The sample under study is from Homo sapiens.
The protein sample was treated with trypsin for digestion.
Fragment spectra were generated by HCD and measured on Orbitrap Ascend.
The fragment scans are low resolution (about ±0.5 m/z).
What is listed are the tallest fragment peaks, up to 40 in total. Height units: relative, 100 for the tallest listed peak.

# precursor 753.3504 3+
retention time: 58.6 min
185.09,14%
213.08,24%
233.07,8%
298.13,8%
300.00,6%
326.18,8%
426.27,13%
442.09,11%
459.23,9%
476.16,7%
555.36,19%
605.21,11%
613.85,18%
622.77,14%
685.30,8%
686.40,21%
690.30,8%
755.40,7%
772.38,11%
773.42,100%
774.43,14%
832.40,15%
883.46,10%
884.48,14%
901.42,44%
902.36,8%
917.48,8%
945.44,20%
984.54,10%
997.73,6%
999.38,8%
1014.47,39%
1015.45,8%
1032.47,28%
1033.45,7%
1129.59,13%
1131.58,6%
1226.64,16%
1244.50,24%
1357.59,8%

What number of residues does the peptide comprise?
It has 19 residues.

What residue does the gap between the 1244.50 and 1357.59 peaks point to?
They sit 113.09 apart, and that matches leucine or isoleucine (L/I) (residue mass 113.08).

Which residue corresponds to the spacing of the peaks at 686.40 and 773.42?
The gap comes to 87.02. The residue that fits is serine (S), residue mass 87.03.

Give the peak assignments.
185.09	y1 +R[+10.0083]
298.13	y2 +I
426.27	y3 +Q
555.36	y4 +E
686.40	y5 +M
773.42	y6 +S
901.42	y7 +Q
1014.47	y8 +L
1226.64	y10 +PD
999.38	y17++
832.40	b7
945.44	b8 +L
1032.47	b9 +S
1244.50	b11 +PD
622.77	b11++
1357.59	b12 +L
755.40	y6-H2O
883.46	y7-H2O
884.48	y7-NH3
233.07	a2
690.30	a5
613.85	y10++ or b11-H2O++
1129.59	y9 or b10
774.43	y6 iso1
902.36	y7 iso1
1015.45	y8 iso1
1033.45	b9 iso1

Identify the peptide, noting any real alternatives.
IFC[+57.0215]C[+57.0215]HGGLSPDLQSMEQIR[+10.0083] - 99%

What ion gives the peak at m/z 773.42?
mz=773.42; ion=y6; description=the last 6 residues (SMEQIR), charge 1+

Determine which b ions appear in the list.
b7, b8, b9, b11 and b12.

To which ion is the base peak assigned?
At m/z 773.42 the ion is y6, which denotes the last 6 residues (SMEQIR), charge 1+.

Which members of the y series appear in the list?
y1, y2, y3, y4, y5, y6, y7, y8, y10 and y17.